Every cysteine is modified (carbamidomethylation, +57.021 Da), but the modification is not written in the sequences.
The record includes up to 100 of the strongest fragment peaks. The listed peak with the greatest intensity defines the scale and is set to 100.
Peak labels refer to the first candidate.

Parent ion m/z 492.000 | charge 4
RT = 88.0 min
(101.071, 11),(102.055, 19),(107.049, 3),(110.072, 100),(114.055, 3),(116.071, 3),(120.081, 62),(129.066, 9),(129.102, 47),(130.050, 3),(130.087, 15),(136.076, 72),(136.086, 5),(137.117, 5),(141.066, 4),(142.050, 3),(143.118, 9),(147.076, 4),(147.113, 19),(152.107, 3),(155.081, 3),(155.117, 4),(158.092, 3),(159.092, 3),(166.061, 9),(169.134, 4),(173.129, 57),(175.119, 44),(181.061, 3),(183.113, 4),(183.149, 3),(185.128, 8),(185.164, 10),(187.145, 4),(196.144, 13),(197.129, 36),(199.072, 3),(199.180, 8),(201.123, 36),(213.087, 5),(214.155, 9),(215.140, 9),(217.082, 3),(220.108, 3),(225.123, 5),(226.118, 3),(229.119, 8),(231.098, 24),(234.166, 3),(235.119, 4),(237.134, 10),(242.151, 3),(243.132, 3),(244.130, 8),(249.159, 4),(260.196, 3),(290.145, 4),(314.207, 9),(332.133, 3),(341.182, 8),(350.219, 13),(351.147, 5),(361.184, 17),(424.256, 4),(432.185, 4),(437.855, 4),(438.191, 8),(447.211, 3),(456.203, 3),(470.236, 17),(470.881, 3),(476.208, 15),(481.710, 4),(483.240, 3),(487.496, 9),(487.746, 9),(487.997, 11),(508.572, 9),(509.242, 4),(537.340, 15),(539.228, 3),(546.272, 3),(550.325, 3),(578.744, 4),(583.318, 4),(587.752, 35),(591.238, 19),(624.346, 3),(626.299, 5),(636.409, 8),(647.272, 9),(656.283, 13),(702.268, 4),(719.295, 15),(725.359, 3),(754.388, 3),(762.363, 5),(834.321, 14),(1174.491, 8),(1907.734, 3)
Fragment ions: y1 at 175.119, y2 at 290.145, y3 at 361.184, y4 at 476.208, y5 at 591.238, y6 at 719.295, y7 at 834.321, y8++ at 481.710, y9++ at 539.228, y10 at 1174.491, y10++ at 587.752, y11++ at 656.283, y11+++ at 437.855, y12+++ at 470.881, y13++ at 762.363, y13+++ at 508.572, y14+++ at 546.272, b2 at 242.151, y1-NH3 at 158.092, y6-NH3 at 702.268, y6-H2O++ at 351.147, y10-H2O++ at 578.744, y11-H2O++ at 647.272, b2-NH3 at 225.123, b4-H2O at 424.256, b5-H2O at 537.340, b6-H2O at 636.409, a1 at 101.071, a2 at 214.155, prec-H2O++++ at 487.496, prec-NH3++++ at 487.746, internal LSI at 314.207, internal PDK at 341.182, internal LVH at 350.219, immonium H at 110.072, prec-NH3++++ M+1 at 487.997
Proposed sequence: QLSILVHPDKN[Deamidated]QDDADR
Estimated probability: 98%
Theoretical neutral mass: 1963.9599 Da
Intensity explained: 41%
Species: Homo sapiens
Precursor neutral mass: 1963.971 Da

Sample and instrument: The sample derives from Homo sapiens. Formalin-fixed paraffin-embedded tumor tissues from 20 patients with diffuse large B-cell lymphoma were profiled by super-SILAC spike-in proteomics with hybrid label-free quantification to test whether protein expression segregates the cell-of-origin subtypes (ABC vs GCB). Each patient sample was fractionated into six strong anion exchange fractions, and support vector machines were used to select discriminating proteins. Experimental condition: material: formalin-fixed paraffin-embedded tumor tissue; clinical group: diffuse large B-cell lymphoma; mixed: patient tumor and super-SILAC cell line standard; extract: tryptic peptides, strong anion exchange fractionation. enzyme=trypsin. How were the ions fragmented? By HCD.